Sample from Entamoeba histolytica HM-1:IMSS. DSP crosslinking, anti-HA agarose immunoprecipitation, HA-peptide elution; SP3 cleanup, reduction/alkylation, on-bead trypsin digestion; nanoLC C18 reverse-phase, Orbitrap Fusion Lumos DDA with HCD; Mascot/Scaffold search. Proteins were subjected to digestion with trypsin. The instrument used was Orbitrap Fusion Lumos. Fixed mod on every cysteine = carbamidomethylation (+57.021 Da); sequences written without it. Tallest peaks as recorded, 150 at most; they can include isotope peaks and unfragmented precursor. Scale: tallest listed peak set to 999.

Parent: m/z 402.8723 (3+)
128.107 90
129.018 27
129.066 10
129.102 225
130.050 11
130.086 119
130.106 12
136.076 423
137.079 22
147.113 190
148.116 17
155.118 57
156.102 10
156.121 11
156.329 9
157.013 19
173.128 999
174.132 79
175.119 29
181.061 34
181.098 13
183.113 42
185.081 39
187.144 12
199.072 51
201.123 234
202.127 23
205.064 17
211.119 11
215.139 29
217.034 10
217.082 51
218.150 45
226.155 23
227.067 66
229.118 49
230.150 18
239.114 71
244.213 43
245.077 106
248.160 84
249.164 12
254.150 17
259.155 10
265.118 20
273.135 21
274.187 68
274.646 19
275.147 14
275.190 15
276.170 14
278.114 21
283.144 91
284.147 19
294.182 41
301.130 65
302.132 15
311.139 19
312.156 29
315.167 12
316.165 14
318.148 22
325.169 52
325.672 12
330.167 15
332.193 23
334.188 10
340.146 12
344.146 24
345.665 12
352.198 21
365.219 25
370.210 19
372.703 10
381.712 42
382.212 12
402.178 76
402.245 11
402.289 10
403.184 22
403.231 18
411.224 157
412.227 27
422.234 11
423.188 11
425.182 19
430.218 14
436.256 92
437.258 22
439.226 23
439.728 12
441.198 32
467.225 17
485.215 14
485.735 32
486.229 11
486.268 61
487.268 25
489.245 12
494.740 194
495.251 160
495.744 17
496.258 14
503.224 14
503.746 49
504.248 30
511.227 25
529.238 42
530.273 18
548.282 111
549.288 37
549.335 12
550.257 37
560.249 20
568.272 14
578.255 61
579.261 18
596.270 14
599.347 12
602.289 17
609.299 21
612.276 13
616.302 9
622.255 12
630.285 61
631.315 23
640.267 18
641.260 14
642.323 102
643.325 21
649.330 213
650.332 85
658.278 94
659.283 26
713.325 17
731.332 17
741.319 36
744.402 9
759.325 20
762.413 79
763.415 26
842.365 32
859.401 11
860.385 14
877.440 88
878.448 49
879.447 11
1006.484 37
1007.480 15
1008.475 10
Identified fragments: 147.11 y1 +K, 248.16 y2 +T, 411.22 y3 +Y, 548.28 y4 +H, 274.65 y4 2+, 649.33 y5 +T, 325.17 y5 2+, 762.41 y6 +I, 381.71 y6 2+, 877.44 y7 +D, 439.23 y7 2+, 1006.48 y8 +E, 503.75 y8 2+, 201.12 b2 +TV, 330.17 b3 +E, 129.10 y1-H2O, 130.09 y1-NH3, 230.15 y2-H2O, 530.27 y4-H2O, 631.32 y5-H2O, 316.17 y5-H2O 2+, 744.40 y6-H2O, 372.70 y6-H2O 2+, 430.22 y7-H2O 2+, 494.74 y8-H2O 2+, 183.11 b2-H2O, 312.16 b3-H2O, 173.13 a2, 187.14 int(IT-CO), 211.12 int(TH-CO), 215.14 int(IT), 217.08 int(ED-CO), 227.07 int(ED-H2O), 229.12 int(VE), 239.11 int(TH), 245.08 int(ED), 265.12 int(YT), 273.14 int(HY-CO), 301.13 int(HY), 334.19 int(ITH-H2O), 344.15 int(VED), 352.20 int(ITH), 402.18 int(THY), 467.23 int(DITH), 503.22 int(THYT), 136.08 imm(Y), 130.11 y1-H2O M+1, 137.08 imm(Y) M+1, 148.12 y1 M+1, 174.13 a2 M+1, 202.13 b2 M+1, 249.16 y2 M+1, 275.15 y4 2+ M+1, 302.13 int(HY) M+1, 325.67 y5 2+ M+1, 382.21 y6 2+ M+1, 403.18 int(THY) M+1, 412.23 y3 M+1, 439.73 y7 2+ M+1, 504.25 y8 2+ M+1, 549.29 y4 M+1, 650.33 y5 M+1, 763.42 y6 M+1, 878.45 y7 M+1, 879.45 y7 M+2, 1007.48 y8 M+1, 1008.48 y8 M+2
Top candidate: TVEDITHYTK
Estimated confidence: 99%
Competing matches: n/a
PTMs: none | Formula: C53H83N13O19 | Precursor mass error: +1.9 ppm | Intensity explained: 67% | Backbone bonds with an ion: 8 of 9 | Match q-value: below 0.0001 | Protein's organism: Entamoeba histolytica | Precursor neutral mass: 1205.595 Da | Order taken from the database: T1-V2